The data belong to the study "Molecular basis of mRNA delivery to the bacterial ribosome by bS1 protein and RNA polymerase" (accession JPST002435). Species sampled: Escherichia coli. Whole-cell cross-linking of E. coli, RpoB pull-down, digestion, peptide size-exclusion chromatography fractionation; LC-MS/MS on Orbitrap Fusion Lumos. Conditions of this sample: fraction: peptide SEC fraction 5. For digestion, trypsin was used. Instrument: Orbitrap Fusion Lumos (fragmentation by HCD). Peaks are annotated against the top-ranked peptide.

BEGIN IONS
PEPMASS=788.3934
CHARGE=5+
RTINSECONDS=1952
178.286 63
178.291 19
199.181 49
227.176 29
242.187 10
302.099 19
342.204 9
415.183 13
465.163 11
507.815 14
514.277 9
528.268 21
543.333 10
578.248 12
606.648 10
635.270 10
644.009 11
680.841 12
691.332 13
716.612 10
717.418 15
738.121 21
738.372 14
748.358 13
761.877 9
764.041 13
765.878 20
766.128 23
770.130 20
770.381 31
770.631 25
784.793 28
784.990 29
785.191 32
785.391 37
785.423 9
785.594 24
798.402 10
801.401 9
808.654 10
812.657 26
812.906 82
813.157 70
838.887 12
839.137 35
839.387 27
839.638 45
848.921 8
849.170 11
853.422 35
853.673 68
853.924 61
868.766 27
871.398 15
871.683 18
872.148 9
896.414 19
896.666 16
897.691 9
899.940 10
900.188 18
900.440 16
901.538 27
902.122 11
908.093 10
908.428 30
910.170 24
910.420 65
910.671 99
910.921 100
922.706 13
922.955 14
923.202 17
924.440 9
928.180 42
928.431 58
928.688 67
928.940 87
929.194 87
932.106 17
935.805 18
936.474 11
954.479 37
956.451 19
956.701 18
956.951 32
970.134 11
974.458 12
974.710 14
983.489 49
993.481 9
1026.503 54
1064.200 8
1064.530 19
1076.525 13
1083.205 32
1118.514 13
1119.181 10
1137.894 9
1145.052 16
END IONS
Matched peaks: 514.277 y_8^2 | 1076.525 y_18^2 | 1145.052 y_19^2 | 801.401 y_20^3 | 868.766 y_22^3 | 954.479 y_25^3 | 983.489 y_26^3 | 1026.503 y_27^3 | 1064.200 y_28^3 | 1083.205 y_29^3 | 227.176 b_2 | 342.204 b_3 | 528.268 b_5 | 691.332 b_6 | 748.358 b_7 | 199.181 a_2 | 784.793 p-H2O^5 | 784.990 p-NH3^5 | 785.191 p-NH3^5 M+1 | 785.391 p-NH3^5 M+2 | 785.594 p-NH3^5 M+3 | 1064.530 y_28^3 M+1
Top hit: LLDDAYGIESGTVTTIHSAMHDQQVIDAYHPDLRR
Estimated probability: 90%
Modifications: none | Theoretical neutral mass: 3936.9065 Da | Matched intensity: 22% | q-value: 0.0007 | Protein: D-erythrose-4-phosphate dehydrogenase (epd, P0A9B8) | Protein's organism: Escherichia coli